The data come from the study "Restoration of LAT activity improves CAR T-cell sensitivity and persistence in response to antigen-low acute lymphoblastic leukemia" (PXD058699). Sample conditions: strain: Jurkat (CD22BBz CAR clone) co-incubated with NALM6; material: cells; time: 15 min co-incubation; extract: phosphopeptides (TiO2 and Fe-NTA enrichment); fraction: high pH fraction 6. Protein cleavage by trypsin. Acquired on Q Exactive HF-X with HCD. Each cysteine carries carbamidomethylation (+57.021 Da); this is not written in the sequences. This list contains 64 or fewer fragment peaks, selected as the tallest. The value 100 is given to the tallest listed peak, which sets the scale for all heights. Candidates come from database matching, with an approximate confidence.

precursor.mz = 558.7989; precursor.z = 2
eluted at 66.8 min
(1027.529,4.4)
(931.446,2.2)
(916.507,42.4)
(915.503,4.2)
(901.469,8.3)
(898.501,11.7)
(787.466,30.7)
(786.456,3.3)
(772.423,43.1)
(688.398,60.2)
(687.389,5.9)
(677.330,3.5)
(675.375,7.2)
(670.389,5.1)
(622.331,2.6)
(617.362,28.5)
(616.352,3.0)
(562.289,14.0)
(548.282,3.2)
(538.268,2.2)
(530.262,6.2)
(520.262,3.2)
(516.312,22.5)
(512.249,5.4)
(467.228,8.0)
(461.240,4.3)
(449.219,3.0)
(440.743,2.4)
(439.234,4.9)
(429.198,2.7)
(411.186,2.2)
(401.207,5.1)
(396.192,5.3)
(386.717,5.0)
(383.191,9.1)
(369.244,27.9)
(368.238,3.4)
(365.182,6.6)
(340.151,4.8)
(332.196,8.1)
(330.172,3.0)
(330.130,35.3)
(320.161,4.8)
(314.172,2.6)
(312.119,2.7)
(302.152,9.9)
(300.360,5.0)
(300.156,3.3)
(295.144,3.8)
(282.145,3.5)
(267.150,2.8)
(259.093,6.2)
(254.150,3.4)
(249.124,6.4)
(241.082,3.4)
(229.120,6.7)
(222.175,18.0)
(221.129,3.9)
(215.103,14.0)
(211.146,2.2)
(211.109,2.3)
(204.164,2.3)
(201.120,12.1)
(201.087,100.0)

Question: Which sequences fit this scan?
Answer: AEEVATFFAK[+4.0251]
Match confidence: firm

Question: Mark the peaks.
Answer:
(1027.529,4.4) [n/a]
(931.446,2.2) [n/a]
(916.507,42.4) [y8]
(915.503,4.2) [n/a]
(901.469,8.3) [n/a]
(898.501,11.7) [y8-H2O]
(787.466,30.7) [y7]
(786.456,3.3) [n/a]
(772.423,43.1) [n/a]
(688.398,60.2) [y6]
(687.389,5.9) [n/a]
(677.330,3.5) [n/a]
(675.375,7.2) [n/a]
(670.389,5.1) [y6-H2O]
(622.331,2.6) [n/a]
(617.362,28.5) [y5]
(616.352,3.0) [n/a]
(562.289,14.0) [n/a]
(548.282,3.2) [n/a]
(538.268,2.2) [n/a]
(530.262,6.2) [n/a]
(520.262,3.2) [n/a]
(516.312,22.5) [y4]
(512.249,5.4) [n/a]
(467.228,8.0) [int ATFF]
(461.240,4.3) [n/a]
(449.219,3.0) [n/a]
(440.743,2.4) [n/a]
(439.234,4.9) [n/a]
(429.198,2.7) [b4]
(411.186,2.2) [b4-H2O]
(401.207,5.1) [a4]
(396.192,5.3) [int TFF]
(386.717,5.0) [n/a]
(383.191,9.1) [n/a]
(369.244,27.9) [y3]
(368.238,3.4) [n/a]
(365.182,6.6) [n/a]
(340.151,4.8) [n/a]
(332.196,8.1) [n/a]
(330.172,3.0) [n/a]
(330.130,35.3) [b3]
(320.161,4.8) [int ATF]
(314.172,2.6) [n/a]
(312.119,2.7) [b3-H2O]
(302.152,9.9) [int ATF-H2O]
(300.360,5.0) [n/a]
(300.156,3.3) [int EVA]
(295.144,3.8) [int FF]
(282.145,3.5) [int EVA-H2O]
(267.150,2.8) [int FF-CO]
(259.093,6.2) [int EE]
(254.150,3.4) [n/a]
(249.124,6.4) [int TF]
(241.082,3.4) [int EE-H2O]
(229.120,6.7) [int EV]
(222.175,18.0) [y2]
(221.129,3.9) [int TF-CO]
(215.103,14.0) [n/a]
(211.146,2.2) [n/a]
(211.109,2.3) [int EV-H2O]
(204.164,2.3) [y2-H2O]
(201.120,12.1) [n/a]
(201.087,100.0) [b2]